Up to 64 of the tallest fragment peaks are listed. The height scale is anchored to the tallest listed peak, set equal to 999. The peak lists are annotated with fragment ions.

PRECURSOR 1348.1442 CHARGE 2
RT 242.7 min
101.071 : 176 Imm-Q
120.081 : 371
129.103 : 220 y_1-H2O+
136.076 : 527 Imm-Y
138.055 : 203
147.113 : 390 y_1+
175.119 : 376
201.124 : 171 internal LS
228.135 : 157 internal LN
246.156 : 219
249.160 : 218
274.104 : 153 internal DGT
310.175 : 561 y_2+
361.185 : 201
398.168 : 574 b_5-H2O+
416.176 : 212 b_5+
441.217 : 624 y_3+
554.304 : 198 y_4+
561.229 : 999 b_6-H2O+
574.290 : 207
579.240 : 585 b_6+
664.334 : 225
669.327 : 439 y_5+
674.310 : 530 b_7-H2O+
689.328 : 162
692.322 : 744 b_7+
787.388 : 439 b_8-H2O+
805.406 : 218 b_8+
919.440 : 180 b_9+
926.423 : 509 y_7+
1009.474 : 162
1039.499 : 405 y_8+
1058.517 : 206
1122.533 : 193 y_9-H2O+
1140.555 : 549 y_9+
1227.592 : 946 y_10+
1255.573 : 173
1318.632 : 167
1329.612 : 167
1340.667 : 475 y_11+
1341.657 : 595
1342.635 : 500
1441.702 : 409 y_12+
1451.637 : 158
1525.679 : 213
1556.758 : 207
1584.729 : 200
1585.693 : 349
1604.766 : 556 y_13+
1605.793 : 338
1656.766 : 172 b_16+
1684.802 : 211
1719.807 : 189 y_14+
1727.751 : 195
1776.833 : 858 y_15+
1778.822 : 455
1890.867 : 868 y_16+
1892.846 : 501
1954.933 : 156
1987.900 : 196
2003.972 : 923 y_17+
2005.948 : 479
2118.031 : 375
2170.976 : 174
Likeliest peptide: AADGTYILNGDYTLSTLEQDIMYK
Est. probability: 99%
Modified residues: none | Precursor error: +0.1 ppm | Share of listed intensity explained: 64% | Bond coverage: 18 of 23 | Species: Homo sapiens | Neutral mass: 2694.274 Da | Residues the ladder does not order: A1-T5, E18-Q19

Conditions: In terms of species, the sample is from Homo sapiens. The sample: material: cell line; strain: TOV112D. The digestion used trypsin. Precursor fragmentation: HCD.